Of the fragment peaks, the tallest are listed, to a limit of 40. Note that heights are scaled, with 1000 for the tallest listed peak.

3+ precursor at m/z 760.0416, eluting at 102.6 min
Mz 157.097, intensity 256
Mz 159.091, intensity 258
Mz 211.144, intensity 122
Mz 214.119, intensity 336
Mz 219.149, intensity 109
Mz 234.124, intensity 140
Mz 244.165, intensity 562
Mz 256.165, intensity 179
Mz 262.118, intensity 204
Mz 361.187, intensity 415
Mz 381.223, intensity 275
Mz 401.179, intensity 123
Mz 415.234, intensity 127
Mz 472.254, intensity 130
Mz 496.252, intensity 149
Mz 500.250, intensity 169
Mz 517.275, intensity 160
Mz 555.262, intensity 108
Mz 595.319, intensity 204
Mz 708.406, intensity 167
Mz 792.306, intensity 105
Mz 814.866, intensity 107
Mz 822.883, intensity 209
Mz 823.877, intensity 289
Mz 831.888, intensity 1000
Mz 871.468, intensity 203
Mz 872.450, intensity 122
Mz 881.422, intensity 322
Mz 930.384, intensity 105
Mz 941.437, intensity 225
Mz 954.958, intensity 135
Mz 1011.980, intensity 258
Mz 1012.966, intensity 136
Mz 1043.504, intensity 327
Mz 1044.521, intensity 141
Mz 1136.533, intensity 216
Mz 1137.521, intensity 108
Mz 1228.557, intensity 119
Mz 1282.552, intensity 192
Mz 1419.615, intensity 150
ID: GVVNFVPGSGAEVGDYLVDHPK, carrying a sodium ion in place of a proton (+21.982 Da) at an undetermined site [probable]
Protein: 1-pyrroline-5-carboxylate dehydrogenase (rocA, A0ABM5M4L2); Taxon: Bacillus atrophaeus; Observed mass: 2277.103 Da
Fragment ions: 244.165 is y2 +PK, 381.223 is y3 +H, 496.252 is y4 +D, 595.319 is y5 +V, 708.406 is y6 +L, 871.468 is y7 +Y, 1043.504 is y9 +GD, 831.888 is y16^2+, 881.422 is y17^2+ +V, 954.958 is y18^2+ +F, 1011.980 is y19^2+ +N, 157.097 is b2 +GV, 256.165 is b3 +V, 517.275 is b5 +NF, 1136.533 is b12, 822.883 is y16-H2O^2+, 500.250 is b5-NH3, 214.119 is internal VN, 234.124 is internal NF-CO, 262.118 is internal NF, 361.187 is internal VNF

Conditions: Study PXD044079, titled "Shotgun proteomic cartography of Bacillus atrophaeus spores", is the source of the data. In terms of species, the sample is from Bacillus atrophaeus ATCC 9372. Experimental condition: strain: ATCC 9372; material: spores; extract: SDS-PAGE single band, trypsin digest. The proteins underwent trypsin digestion. Instrument: Q Exactive HF.